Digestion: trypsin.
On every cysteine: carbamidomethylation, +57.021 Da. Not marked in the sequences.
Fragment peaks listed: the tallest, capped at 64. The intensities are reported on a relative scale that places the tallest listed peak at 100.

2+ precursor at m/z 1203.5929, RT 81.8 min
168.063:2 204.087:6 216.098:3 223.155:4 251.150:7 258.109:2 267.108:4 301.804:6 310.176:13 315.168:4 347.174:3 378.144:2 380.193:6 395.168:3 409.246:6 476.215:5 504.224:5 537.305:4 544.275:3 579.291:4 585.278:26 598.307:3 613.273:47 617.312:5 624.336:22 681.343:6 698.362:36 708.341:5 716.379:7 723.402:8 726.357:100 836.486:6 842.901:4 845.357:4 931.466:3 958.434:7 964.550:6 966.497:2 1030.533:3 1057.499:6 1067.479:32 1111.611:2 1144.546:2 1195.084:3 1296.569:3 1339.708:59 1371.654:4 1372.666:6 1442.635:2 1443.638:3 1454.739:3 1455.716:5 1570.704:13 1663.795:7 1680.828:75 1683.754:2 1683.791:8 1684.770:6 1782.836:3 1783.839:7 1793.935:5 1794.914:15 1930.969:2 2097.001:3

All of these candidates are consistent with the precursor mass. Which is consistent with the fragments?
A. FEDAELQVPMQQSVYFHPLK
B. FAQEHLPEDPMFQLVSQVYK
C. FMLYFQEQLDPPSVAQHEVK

Answer: B (FAQEHLPEDPMFQLVSQVYK). Per candidate, the matched b and y ions number 0 for A, 23 for B and 0 for C.

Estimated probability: 99%
Peak assignments:
mz,ion
216.098,internal SQ
223.155,internal HL-28
251.150,internal HL
258.109,internal QE
267.108,internal EH
310.176,y2
315.168,internal VSQ
347.174,b3
380.193,internal EHL
395.168,internal QEH
409.246,y3
476.215,b4
504.224,internal PMFQ
537.305,y4
585.278,a5
613.273,b5
617.312,internal PMFQL
624.336,y5
698.362,a6
708.341,b6-18
716.379,internal PMFQLV
723.402,y6
726.357,b6
836.486,y7
964.550,y8
1067.479,b9
1111.611,y9
1195.084,precursor-17^2
1339.708,y11
1442.635,b12
1443.638,b12 13C
1454.739,y12
1570.704,b13
1663.795,y14-17
1680.828,y14
1683.791,b14
1782.836,b15
1783.839,b15 13C
1793.935,y15
1930.969,y16
2097.001,b18